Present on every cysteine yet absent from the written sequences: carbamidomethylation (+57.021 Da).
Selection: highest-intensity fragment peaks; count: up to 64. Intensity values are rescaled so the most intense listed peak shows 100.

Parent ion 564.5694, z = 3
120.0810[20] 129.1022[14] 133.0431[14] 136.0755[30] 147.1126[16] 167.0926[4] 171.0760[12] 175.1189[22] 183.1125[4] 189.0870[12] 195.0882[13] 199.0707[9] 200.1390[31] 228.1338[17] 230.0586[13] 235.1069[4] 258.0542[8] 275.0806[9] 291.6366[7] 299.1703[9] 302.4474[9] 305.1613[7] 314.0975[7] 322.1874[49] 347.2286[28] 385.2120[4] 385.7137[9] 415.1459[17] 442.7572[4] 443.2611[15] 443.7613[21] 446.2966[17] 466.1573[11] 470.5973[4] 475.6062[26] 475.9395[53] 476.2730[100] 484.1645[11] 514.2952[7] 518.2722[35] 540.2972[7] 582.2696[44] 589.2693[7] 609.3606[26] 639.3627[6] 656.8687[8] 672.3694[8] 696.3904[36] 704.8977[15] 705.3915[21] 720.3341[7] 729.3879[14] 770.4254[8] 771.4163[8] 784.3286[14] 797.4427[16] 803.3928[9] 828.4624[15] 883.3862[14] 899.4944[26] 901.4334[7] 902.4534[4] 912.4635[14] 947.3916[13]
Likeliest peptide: CNYLGHYSDPM(ox)YR [90%]
PTMs: oxidation on M11 | Formula: C73H102N20O23S2 | Precursor mass error: -0.3 ppm | Matched intensity: 19% | Cleavages seen: 5 of 12 | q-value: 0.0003 | Species: Homo sapiens | Order taken from the database: C1-N2, Y3-H6, S8-D9, P10-Y12
Ion assignments: [(175.1189, "y1"), (582.2696, "y4"), (291.6366, "y4++"), (784.3286, "y6"), (947.3916, "y7"), (275.0806, "b2"), (518.2722, "y4-CH4SO"), (720.3341, "y6-CH4SO"), (258.0542, "b2-NH3"), (133.0431, "a1"), (136.0755, "imm(Y)")]
Further peaks fit a co-eluting peptide: ESDTSYVSLK [z=2] - y1 147.1126, y3 347.2286, y4 446.2966, y5 609.3606, y6 696.3904, y7 797.4427, y8 912.4635

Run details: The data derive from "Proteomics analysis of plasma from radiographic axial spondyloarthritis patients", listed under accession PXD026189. The sample comes from Homo sapiens. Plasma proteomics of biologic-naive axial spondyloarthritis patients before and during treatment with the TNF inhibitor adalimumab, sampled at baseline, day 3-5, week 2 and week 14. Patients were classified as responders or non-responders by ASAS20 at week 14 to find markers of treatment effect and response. Plasma depleted of six abundant proteins (Hu6 affinity cartridge), short SDS-PAGE migration, single band excised, trypsin digestion, label-free LC-MS/MS on Q Exactive HF. Sample conditions: material: depleted plasma; treatment: adalimumab; clinical group: axial spondyloarthritis, non-responder. Protease for the digest: trypsin. Mass spectrometer: Q Exactive HF.